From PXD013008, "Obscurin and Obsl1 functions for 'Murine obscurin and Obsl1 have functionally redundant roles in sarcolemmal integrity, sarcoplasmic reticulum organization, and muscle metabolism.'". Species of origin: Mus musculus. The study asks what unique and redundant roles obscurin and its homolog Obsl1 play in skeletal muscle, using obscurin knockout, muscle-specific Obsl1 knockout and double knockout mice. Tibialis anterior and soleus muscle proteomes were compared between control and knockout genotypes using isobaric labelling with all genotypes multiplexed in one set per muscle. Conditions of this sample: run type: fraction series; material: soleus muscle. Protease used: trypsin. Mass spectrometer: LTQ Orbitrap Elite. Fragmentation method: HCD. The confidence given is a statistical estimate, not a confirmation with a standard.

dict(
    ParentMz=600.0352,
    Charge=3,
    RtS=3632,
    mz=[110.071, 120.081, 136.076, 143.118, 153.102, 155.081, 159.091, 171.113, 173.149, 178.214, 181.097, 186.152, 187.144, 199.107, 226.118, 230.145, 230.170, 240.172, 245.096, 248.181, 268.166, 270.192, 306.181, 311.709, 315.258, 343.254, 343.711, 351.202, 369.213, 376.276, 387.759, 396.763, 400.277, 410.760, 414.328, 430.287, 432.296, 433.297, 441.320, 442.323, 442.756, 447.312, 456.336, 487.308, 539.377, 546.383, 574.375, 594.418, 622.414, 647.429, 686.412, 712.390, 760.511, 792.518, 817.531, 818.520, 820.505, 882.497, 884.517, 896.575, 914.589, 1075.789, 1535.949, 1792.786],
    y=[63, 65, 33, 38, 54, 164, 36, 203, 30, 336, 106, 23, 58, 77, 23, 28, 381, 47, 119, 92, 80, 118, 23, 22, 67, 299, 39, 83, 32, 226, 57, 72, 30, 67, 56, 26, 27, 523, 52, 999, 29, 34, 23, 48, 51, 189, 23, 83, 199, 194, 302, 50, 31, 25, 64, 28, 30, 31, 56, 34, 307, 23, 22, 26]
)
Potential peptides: {"(tmt)-LVPM(ox)PTPGLTLGK(tmt)": "firm"}
Chemical formula: C77[13C]8H146N16[15N]2O21S | Explained intensity: 71% | Cleavages seen: 11 of 12 | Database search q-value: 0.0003 | Species: Mus musculus | Observed mass: 1797.084 Da | Residues the ladder does not order: P5-T6
Fragment annotation: 442.323 -> b2; 433.297 -> y2; 230.170 -> intact tag; 914.589 -> y7; 686.412 -> b4; 343.254 -> b1; 376.276 -> y1; 171.113 -> internal-GL; 622.414 -> b4-CH4SO; 647.429 -> y4; 546.383 -> y3; 155.081 -> internal-PG; 245.096 -> internal-PM(ox); 181.097 -> internal-PT-H2O; 268.166 -> internal-PGL; 199.107 -> internal-PT; 315.258 -> a1; 817.531 -> y6; 414.328 -> a2; 884.517 -> b6; 539.377 -> b3; 143.118 -> internal-GL-CO; 896.575 -> y7-H2O; 369.213 -> internal-TPGL; 760.511 -> y5